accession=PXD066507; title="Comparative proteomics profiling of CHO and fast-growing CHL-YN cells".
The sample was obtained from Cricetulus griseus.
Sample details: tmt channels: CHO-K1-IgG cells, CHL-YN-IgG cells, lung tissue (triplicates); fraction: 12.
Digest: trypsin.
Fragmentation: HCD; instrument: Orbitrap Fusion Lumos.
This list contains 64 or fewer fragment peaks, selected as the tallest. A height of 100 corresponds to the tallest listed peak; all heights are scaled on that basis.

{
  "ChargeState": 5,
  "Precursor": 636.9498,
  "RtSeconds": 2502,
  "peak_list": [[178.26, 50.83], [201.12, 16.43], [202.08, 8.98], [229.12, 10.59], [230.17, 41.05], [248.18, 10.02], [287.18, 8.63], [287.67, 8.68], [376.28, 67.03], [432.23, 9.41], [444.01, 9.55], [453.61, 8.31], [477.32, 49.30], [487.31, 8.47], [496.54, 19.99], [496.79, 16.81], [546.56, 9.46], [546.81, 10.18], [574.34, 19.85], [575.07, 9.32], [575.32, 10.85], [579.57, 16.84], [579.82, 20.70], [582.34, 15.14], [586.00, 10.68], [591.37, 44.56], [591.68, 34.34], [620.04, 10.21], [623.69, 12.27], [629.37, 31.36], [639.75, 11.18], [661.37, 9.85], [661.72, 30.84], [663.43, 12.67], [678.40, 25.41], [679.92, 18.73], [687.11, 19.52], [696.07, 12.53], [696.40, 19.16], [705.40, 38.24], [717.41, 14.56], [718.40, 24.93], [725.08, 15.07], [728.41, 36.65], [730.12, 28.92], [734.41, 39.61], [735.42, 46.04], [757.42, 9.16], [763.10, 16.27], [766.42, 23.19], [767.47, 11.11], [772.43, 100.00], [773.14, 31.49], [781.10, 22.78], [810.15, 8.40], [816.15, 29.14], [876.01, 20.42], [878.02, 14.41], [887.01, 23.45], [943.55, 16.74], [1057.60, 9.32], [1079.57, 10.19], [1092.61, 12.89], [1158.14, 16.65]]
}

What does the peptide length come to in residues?
20 residues.

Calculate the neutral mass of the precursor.
3179.713 Da, the result of (m/z minus 1.00728) times 5.

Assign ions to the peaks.
376.28	y1
477.32	y2
591.37	y3
678.40	y4
735.42	y5
432.23	b2
679.92	b6²⁺
453.61	b6³⁺
887.01	b9²⁺
591.68	b9³⁺
943.55	b10²⁺
629.37	b10³⁺
661.72	b11³⁺
1057.60	b12²⁺
705.40	b12³⁺
734.41	b13³⁺
1158.14	b14²⁺
772.43	b14³⁺
574.34	y3-NH3
287.18	y3-H2O²⁺
287.67	y3-NH3²⁺
661.37	y4-NH3
717.41	y5-H2O
718.40	y5-NH3
202.08	int SN
230.17	whole tag

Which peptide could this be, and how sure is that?
(tmt)-SDK(tmt)K(tmt)PDREEIPMSNMGSNTK(tmt)
P(correct): 0.99

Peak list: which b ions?
b2, b6, b9, b10, b11, b12, b13 and b14.

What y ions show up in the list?
y1, y2, y3, y4 and y5.

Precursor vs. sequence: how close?
The m/z calculates to 636.9491, so the error is +1.1 ppm.

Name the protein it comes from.
Catenin delta-1 isoform X9 (Ctnnd1, A0A9J7JUF5), residues 879 to 898.